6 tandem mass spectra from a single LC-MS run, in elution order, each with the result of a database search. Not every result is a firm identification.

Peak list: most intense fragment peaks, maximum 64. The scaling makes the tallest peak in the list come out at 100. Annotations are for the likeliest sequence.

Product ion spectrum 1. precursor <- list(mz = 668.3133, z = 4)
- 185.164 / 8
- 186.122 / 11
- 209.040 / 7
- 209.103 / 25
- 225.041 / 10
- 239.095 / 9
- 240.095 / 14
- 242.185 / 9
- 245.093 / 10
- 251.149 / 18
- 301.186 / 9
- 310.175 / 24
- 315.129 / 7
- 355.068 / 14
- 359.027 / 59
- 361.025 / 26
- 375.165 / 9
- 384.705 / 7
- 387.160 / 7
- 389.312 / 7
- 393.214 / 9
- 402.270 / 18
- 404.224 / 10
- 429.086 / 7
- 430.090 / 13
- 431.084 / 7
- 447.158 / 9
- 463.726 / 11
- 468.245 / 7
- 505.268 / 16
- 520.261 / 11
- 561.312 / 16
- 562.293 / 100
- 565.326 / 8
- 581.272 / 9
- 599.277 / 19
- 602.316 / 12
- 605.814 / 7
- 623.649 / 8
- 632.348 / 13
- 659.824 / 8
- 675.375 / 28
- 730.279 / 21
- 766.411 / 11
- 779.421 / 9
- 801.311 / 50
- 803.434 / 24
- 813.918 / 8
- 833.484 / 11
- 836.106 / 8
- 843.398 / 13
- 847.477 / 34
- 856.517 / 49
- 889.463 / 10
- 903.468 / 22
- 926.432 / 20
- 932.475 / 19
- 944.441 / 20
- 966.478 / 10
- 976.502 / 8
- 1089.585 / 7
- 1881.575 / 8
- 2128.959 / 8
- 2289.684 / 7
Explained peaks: y2 +YK at 310.18; y7 at 766.41; y8 +H at 903.47; y11^2 +GHI at 605.81; y17^3 at 623.65; b7 at 730.28; b8 +A at 801.31
Possible peptides: {"YADHDAGAPM[Oxidation]SDVLGHIHAASQVYK at M+1": "fairly high"}
Elemental formula: C116H173N33O38S; Theoretical neutral mass: 2668.2340 Da; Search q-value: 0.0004; Taxon: Nitrospira moscoviensis

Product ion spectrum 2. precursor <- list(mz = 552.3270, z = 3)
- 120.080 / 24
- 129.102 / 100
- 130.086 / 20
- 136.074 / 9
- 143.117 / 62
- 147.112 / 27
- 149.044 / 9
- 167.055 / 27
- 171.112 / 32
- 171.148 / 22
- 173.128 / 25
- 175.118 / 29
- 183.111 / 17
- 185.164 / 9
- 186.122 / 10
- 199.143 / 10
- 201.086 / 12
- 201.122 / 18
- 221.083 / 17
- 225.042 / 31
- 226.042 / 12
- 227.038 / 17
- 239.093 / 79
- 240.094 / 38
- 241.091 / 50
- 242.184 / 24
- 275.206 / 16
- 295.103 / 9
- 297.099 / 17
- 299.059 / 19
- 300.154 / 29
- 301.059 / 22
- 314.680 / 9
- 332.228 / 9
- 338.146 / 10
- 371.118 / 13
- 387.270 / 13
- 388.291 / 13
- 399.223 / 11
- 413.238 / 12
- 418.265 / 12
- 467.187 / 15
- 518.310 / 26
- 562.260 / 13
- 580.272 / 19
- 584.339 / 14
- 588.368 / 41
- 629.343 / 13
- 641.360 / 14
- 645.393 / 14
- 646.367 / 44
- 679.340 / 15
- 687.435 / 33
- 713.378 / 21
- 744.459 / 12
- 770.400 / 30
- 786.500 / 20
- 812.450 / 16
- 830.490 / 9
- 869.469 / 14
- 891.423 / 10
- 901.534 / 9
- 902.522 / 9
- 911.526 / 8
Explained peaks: y1 +K at 147.11; y2 +K at 275.21; y3 +L at 388.29; y5 +AE at 588.37; y6 +V at 687.44; y7 +V at 786.50; b2 +GI at 171.11; b6 at 641.36; b7 +E at 770.40; b8 +V at 869.47; y1-H2O at 129.10; y1-NH3 at 130.09; a2 at 143.12; int. AVE at 300.15; int. AVEV at 399.22; int. VAEL at 413.24
Possible peptides: {"GIDK[Carbamidomethyl]AVEVVVAELKK": "low", "GID[Carbamidomethyl]KAVEVVVAELKK": "very low", "GIDKAVE[Carbamidomethyl]VVVAELKK": "very low"}
The site of the modification is ambiguous.

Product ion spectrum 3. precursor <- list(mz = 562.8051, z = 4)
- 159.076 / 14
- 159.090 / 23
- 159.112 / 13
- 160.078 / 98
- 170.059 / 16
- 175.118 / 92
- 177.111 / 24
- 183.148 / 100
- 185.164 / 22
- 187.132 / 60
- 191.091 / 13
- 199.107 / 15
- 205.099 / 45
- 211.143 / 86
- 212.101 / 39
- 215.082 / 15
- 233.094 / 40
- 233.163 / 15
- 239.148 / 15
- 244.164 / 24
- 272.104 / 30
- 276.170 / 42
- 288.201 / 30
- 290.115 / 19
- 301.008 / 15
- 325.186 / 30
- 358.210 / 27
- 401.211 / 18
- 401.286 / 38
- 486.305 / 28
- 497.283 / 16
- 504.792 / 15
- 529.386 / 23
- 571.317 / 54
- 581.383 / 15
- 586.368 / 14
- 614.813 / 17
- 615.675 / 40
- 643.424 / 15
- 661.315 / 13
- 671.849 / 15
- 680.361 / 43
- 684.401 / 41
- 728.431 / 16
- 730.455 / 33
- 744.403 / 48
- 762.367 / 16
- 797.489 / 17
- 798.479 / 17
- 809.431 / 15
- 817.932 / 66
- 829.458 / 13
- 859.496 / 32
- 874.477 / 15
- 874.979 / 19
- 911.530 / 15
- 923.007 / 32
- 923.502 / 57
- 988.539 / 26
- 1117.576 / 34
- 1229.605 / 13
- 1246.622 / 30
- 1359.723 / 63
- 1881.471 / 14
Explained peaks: y1 +R at 175.12; y2 +L at 288.20; y3 +L at 401.29; y4 +K at 529.39; y5 +N at 643.42; y6 +S at 730.46; y7 +E at 859.50; y8 +E at 988.54; y9 +E at 1117.58; y10 +E at 1246.62; y11 +L at 1359.72; y11^2 at 680.36; y12^2 +K at 744.40; y13^2 +F at 817.93; y14^2 +L at 874.48; y15^2 +P at 923.01; y15^3 at 615.68; b2 +MT at 233.09; b3 +G at 290.12; y10-NH3 at 1229.61; y10-H2O^2 at 614.81; y11-NH3^2 at 671.85; y13-NH3^2 at 809.43; b2-H2O at 215.08; b3-H2O at 272.10; a2 at 205.10; int. TG at 159.08; int. IP-CO at 183.15; int. IP at 211.14; int. FK at 276.17; int. PLF at 358.21; int. PLFK at 486.31; int. PLFKLE at 728.43; y14^2 iso1 at 874.98; y15^2 iso1 at 923.50
Possible peptides: {"MTGIPLFKLEEEESNKLLR at M+1": "high"}
Elemental formula: C100H167N25O31S; Theoretical neutral mass: 2246.1981 Da; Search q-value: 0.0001; Taxon: Nitrospira moscoviensis

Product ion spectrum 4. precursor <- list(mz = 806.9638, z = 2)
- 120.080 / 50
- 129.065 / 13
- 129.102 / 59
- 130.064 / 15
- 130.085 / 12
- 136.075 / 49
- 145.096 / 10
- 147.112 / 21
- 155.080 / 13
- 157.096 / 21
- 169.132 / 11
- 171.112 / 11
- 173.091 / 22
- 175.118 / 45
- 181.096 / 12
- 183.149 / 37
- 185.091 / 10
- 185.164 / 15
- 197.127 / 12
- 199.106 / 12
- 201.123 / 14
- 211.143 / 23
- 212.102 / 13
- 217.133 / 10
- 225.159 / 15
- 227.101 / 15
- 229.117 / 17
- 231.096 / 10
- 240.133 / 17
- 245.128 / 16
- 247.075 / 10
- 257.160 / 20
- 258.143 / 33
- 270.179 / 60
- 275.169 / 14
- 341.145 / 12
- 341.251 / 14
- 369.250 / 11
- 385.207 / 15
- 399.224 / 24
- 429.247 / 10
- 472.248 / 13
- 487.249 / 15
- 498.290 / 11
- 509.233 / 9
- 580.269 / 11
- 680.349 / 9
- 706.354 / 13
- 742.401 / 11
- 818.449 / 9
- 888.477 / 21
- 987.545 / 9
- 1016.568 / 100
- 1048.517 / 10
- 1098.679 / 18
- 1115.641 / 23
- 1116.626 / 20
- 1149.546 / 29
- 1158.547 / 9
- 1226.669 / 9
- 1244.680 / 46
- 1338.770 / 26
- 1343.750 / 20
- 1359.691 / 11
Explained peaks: y1 +K at 147.11; y2 +Q at 275.17; y4 +PD[Cation:Na] at 509.23; y5 +A at 580.27; y9 at 1016.57; y10 +V at 1115.64; y11 +E at 1244.68; y12 +V at 1343.75; b2 +VG at 157.10; b3 +L at 270.18; b4 +V at 369.25; b5 +E at 498.29; b13 at 1338.77; y1-NH3 at 130.09; y2-H2O at 257.16; y2-NH3 at 258.14; y11-H2O at 1226.67; a2 at 129.10; a4 at 341.25; int. GLVE at 399.22
Possible peptides: {"VGLVEVPILIAPDQK with a sodium ion in place of a proton (+21.982 Da); the site is not settled": "fairly high"}
Taxon: Nitrospira moscoviensis

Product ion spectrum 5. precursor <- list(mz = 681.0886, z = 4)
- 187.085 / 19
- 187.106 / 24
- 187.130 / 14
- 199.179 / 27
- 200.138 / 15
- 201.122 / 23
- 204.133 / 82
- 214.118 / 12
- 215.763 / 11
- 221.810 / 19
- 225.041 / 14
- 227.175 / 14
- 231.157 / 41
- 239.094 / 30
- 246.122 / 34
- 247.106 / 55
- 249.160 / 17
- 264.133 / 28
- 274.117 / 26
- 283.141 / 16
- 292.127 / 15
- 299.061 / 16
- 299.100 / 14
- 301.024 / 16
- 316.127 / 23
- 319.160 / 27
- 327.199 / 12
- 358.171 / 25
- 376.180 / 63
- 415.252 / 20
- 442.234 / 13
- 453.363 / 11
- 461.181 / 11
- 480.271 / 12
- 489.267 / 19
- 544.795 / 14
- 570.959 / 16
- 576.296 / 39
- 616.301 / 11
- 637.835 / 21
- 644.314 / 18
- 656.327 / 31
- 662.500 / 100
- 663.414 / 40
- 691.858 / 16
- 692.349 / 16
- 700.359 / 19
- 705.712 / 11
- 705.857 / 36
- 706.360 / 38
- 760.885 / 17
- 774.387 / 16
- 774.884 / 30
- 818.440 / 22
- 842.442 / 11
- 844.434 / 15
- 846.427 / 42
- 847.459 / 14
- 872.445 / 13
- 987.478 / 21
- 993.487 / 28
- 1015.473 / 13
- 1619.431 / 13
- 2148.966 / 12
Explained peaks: y2 +GK at 204.13; y3 +N[Deamidated] at 319.16; y4 +G at 376.18; y5 +I at 489.27; y6 +S at 576.30; y9 +GNV at 846.43; y10 +F at 993.49; y19^3 at 705.71; b2 +QY at 292.13; y2-NH3 at 187.11; y4-H2O at 358.17; b2-H2O at 274.12; b3-NH3 at 461.18; b10-H2O^2 at 656.33; b11-H2O^2 at 705.86; b11-NH3^2 at 706.36; b12-H2O^2 at 774.39; b12-NH3^2 at 774.88; b16-NH3^2 at 1015.47; a2 at 264.13
Possible peptides: {"QYWELLERPNVHYFGNVSIGN[Deamidated]GK": "fairly high"}
Elemental formula: C125H181N33O36; Theoretical neutral mass: 2720.3347 Da; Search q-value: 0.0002; Taxon: Nitrospira moscoviensis

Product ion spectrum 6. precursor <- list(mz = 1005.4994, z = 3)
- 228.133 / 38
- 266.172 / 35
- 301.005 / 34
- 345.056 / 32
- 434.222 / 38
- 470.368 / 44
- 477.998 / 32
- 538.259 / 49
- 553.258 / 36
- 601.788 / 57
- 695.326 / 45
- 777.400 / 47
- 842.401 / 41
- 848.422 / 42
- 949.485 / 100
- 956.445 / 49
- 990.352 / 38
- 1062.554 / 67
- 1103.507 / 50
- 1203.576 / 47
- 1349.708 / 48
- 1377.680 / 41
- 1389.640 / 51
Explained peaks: y4 at 434.22; y7 +TEI at 777.40; y8 +A at 848.42; y9 +T at 949.49; y10 +I at 1062.55; y13 +SSL at 1349.71; b8 at 842.40; b9 +N at 956.45; b10 +F at 1103.51; b11^2 +V at 601.79; int. LN at 228.13
Possible peptides: {"ADGREEALNFVADYLSSLITATEIESAK at M+1": "fairly high"}
Elemental formula: C131H209N33O48; Theoretical neutral mass: 3012.4928 Da; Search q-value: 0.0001; Taxon: Nitrospira moscoviensis

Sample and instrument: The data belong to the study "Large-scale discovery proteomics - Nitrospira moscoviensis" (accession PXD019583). Derived from Nitrospira moscoviensis. Sample details: run type: fraction series; strain: M-1; genome: NZ_CP011801.1; material: cells; medium: NOB mineral salts medium with nitrite; setting: membrane bioreactor, steady state; extract: soluble protein fraction, high pH reversed-phase fractionated; fraction: high pH fraction 6. The protease used was trypsin. Mass spectrometer used: Q Exactive.